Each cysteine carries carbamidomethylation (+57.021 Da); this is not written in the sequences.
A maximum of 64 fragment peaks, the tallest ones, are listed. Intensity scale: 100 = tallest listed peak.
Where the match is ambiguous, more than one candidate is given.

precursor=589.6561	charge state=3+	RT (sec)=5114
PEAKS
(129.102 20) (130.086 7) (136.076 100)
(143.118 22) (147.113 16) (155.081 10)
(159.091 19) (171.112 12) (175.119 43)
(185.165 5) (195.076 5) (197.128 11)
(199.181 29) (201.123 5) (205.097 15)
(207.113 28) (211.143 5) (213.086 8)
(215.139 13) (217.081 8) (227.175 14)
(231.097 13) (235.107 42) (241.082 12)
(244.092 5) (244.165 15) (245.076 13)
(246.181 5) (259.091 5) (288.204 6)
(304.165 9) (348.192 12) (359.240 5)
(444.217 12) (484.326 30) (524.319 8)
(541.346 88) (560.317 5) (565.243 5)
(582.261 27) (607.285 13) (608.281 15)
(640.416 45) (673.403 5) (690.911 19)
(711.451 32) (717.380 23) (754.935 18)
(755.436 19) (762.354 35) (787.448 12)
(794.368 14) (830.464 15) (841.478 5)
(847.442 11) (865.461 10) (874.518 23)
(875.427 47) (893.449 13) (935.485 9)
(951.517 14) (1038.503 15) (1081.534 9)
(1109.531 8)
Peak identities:
y1 +R 175.119
y4 +PLV 484.326
y5 +G 541.346
y6 +V 640.416
y7 +A 711.451
y8 +Y 874.518
y13(2+) 690.911
y14(2+) +Q 754.935
b2 +EE 259.091
b7 794.368
b8 +V 893.449
y5-NH3 524.319
b2-H2O 241.082
b5-H2O 582.261
b8-H2O 875.427
b9-H2O 1038.503
b10-H2O 1109.531
a2 231.097
int AV-CO 143.118
int GP 155.081
int AV 171.112
int PV 197.128
int YA-CO 207.113
int PL 211.143
int YA 235.107
immonium Y 136.076
y14(2+) iso1 755.436
Assignment: EEQGRPPVYAVGPLVR 99%
Calculated mass: 1765.9475 Da
Error: -0.6 ppm
Matched intensity: 62%
Cleavages seen: 9 of 15
Observed mass: 1765.946 Da
Residues whose order the peaks leave open: G4-P7, P13-V15

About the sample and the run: Species: Glycine max. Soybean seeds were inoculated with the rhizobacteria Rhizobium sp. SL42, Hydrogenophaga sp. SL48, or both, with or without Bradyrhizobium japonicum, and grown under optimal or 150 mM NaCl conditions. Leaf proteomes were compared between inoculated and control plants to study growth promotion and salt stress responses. Proteolysis was carried out with trypsin. The peptides were measured on Q Exactive HF.